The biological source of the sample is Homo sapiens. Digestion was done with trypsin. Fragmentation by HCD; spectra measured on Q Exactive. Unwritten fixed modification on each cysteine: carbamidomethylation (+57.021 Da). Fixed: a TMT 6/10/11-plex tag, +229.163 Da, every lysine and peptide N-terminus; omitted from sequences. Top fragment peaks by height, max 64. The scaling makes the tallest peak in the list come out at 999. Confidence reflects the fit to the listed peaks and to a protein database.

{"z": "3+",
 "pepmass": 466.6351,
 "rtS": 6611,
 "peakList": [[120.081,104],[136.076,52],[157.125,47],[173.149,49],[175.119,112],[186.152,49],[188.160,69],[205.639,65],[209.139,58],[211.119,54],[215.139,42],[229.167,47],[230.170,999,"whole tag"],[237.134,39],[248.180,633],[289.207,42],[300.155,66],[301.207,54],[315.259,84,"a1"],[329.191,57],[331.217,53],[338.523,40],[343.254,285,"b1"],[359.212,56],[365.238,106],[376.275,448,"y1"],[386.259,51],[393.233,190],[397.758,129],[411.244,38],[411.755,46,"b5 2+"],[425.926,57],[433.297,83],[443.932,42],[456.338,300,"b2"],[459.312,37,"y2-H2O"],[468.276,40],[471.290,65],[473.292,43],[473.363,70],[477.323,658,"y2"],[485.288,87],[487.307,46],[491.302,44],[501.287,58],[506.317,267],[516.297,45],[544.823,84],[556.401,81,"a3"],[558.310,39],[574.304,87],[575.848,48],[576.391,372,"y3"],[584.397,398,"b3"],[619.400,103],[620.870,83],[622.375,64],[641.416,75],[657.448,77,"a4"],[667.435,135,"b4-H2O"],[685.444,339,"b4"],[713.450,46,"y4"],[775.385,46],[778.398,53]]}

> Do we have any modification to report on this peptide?
No, there is none to report.

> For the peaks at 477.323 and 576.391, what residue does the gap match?
A difference of 99.068 is observed; it matches valine (V), residue mass 99.068.

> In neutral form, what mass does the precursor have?
It comes to 1396.883 Da, via (m/z − 1.00728) × 3.

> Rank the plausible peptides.
LLQTHVTK
Probability: 99%
Runners-up: none found

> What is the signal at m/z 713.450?
The signal at m/z 713.450 corresponds to y4, namely the last 4 residues (HVTK), charge 1+.

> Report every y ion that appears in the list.
y1, y2, y3 and y4.

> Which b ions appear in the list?
b1, b2, b3, b4 and b5.